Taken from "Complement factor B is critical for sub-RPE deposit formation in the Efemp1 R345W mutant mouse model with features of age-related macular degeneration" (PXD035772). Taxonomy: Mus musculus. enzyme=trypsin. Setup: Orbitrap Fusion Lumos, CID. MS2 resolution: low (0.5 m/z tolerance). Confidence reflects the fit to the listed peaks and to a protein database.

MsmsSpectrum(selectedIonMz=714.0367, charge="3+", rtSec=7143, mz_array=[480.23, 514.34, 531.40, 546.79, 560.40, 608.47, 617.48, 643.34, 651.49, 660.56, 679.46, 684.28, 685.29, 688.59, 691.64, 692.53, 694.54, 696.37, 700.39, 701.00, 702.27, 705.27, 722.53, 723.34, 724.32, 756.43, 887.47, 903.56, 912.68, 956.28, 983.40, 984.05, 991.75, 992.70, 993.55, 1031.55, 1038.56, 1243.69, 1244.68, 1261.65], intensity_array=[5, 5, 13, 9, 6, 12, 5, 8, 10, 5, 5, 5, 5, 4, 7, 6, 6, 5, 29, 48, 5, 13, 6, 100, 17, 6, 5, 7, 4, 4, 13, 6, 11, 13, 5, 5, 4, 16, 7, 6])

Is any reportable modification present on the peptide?
Yes, record a TMT 6/10/11-plex tag on the N-terminus.

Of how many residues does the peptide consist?
Peptide length = 16 residues.

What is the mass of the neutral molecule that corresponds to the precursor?
Neutral mass = 3 × (m/z − 1.00728) = 2139.088 Da.

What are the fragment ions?
531.40 y4, 660.56 y5 +E, 560.40 y9++, 617.48 y10++ +N, 912.68 y15++, 480.23 b2 +(+229.16)-SY, 608.47 b3 +Q, 723.34 b4 +D, 546.79 b8++, 684.28 b10++ +QF, 983.40 b15++, 514.34 y4-NH3, 643.34 y5-NH3, 756.43 y6-NH3, 700.39 y12-H2O++, 705.27 b4-H2O, 724.32 b4 13C

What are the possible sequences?
1. (+229.16)-SYQDPSNAQFLESIRR [0.99]

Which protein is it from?
NSFL1 cofactor p47 (Nsfl1c, Q9CZ44), residues 200 to 215.

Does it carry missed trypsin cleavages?
missed=1; after R15.